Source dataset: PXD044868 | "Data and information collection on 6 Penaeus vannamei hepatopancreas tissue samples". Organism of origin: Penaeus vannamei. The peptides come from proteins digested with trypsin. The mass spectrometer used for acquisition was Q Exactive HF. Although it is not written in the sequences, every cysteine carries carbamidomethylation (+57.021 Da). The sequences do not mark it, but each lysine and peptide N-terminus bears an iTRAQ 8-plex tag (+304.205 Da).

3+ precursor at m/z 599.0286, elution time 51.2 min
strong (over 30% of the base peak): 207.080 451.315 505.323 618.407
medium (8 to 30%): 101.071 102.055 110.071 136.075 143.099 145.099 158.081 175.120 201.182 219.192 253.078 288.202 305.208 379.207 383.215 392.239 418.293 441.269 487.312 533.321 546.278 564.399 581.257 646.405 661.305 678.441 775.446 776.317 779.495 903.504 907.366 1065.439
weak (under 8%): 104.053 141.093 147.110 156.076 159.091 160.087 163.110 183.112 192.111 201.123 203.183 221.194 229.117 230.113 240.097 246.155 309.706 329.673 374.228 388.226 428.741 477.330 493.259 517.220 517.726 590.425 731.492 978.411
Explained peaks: 101.071 Q immonium, 102.055 E immonium, 305.208 whole tag, 418.293 b1, 451.315 y1, 505.323 a2, 533.321 b2, 564.399 y2, 618.407 a3, 646.405 b3, 678.441 y3, 775.446 b4, 779.495 y4, 903.504 b5
Best hit: LN[Deamidated]LEQLTNLK (prob. 0.99)
Modified residues: deamidation on N2
Molecular formula: C66[13C]14H139N19[15N]2O24
Calculated monoisotopic mass: 1794.0712 Da
Explained intensity: 36%
Observed mass: 1794.064 Da